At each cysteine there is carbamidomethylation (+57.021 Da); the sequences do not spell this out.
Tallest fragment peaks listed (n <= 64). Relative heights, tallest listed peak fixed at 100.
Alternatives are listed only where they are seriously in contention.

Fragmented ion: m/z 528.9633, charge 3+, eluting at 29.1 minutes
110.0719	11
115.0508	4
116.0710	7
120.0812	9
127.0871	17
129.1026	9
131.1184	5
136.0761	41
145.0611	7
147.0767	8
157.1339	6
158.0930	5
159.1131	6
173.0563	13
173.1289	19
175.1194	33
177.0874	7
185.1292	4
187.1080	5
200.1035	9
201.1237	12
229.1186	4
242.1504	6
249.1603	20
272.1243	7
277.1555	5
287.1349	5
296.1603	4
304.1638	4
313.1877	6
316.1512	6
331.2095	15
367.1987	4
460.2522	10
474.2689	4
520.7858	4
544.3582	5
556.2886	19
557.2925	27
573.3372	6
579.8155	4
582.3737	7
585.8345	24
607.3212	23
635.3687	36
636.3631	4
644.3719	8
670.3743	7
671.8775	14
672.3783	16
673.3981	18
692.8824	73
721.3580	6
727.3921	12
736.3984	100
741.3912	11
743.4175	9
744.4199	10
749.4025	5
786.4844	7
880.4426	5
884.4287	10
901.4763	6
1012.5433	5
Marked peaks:
175.1194: y1
331.2095: y3
460.2522: y4
573.3372: y5
644.3719: y6
901.4763: y8
585.8345: y10++
635.3687: y11++
692.8824: y12++
736.3984: y13++
201.1237: b2
316.1512: b3
1012.5433: b9
158.0930: y1-NH3
727.3921: y13-H2O++
173.1289: a2
157.1339: internal-AI-CO
185.1292: internal-AI
Plausible peptides: {"LSDVIRQEAIEGVR": "almost certain"}
Formula: C67H117N21O23
Bond coverage: 10 of 13
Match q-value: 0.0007
Observed mass: 1583.868 Da
Residues the ladder does not order: I5-R6, Q7-E8, G12-V13

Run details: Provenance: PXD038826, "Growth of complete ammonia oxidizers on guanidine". The sample under study is from Candidatus Nitrospira inopinata. Proteins were subjected to digestion with trypsin. The instrument in this experiment was Q Exactive HF; ions were fragmented by HCD.